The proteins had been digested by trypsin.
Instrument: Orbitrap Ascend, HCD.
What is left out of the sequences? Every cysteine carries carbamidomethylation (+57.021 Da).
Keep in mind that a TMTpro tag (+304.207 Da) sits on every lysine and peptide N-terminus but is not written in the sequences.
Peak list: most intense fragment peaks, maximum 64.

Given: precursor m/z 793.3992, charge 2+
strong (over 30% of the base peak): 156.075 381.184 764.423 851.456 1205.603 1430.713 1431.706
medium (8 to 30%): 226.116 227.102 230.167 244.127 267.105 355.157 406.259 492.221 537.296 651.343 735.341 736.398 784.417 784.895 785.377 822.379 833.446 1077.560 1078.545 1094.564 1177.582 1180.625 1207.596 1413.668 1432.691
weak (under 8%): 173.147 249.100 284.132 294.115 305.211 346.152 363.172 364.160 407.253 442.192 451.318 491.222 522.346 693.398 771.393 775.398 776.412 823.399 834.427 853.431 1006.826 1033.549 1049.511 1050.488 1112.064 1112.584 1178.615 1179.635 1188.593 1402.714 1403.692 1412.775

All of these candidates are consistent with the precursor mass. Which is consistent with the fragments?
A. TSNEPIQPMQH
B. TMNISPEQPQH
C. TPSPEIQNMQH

B, i.e. TMNISPEQPQH. Ion types: b and y; matched: 5 for A, 13 for B and 4 for C.

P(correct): 99%
Explained peaks:
y1 156.075
internal QP 226.116
internal PE 227.102
y2-NH3 267.105
y2 284.132
cleaved tag 305.211
internal PEQ 355.157
y3-H2O 363.172
y3-NH3 364.160
y3 381.184
b1 406.259
internal SPEQ 442.192
y4-NH3 492.221
b2 537.296
b3 651.343
y6 735.341
b4 764.423
y7 822.379
b5-H2O 833.446
b5-NH3 834.427
b5 851.456
b7 1077.560
b8-NH3 1188.593
b8 1205.603
a10 1402.714
b10-NH3 1413.668
b10 1430.713
b10 13C 1431.706